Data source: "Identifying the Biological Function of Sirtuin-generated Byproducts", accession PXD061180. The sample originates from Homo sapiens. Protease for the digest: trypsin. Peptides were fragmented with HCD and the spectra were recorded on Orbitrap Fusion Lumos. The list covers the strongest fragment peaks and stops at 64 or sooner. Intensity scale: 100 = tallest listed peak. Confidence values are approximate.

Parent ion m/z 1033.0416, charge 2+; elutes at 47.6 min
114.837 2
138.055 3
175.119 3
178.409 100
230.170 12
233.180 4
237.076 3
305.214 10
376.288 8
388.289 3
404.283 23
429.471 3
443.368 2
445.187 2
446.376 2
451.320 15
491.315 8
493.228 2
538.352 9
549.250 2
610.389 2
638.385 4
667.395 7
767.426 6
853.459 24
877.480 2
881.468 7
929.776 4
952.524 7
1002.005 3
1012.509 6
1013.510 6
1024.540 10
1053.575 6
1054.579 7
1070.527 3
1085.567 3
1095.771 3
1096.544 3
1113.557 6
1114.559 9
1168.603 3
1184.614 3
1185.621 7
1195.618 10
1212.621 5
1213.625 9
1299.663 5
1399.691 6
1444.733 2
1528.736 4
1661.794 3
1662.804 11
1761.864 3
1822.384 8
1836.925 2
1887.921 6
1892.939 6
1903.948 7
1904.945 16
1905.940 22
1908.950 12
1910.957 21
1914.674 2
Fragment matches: 451.320: y1 +K(tmtpro), 538.352: y2 +S, 667.395: y3 +E, 853.459: y5 +GE, 952.524: y6 +V, 1053.575: y7 +T, 1184.614: y8 +M, 1661.794: y12, 404.283: b1 +(tmtpro)-V, 491.315: b2 +S, 638.385: b3 +F, 767.426: b4 +E, 881.468: b5 +N, 1012.509: b6 +M, 1113.557: b7 +T, 1212.621: b8 +V, 376.288: a1, 610.389: a3, 1085.567: a7, 305.214: intact tag, 1013.510: b6+i, 1054.579: y7+i
Match: (tmtpro)-VSFENMTVGEESK(tmtpro)
Confidence: almost certain
Modifications: a TMTpro tag on the N-terminus and a TMTpro tag on K13
Molecular formula: C77[13C]14H147N17[15N]4O30S
Theoretical neutral mass: 2064.0695 Da
Precursor error: -0.4 ppm
Matched intensity: 34%
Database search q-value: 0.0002
Species: Homo sapiens
Measured neutral mass: 2064.069 Da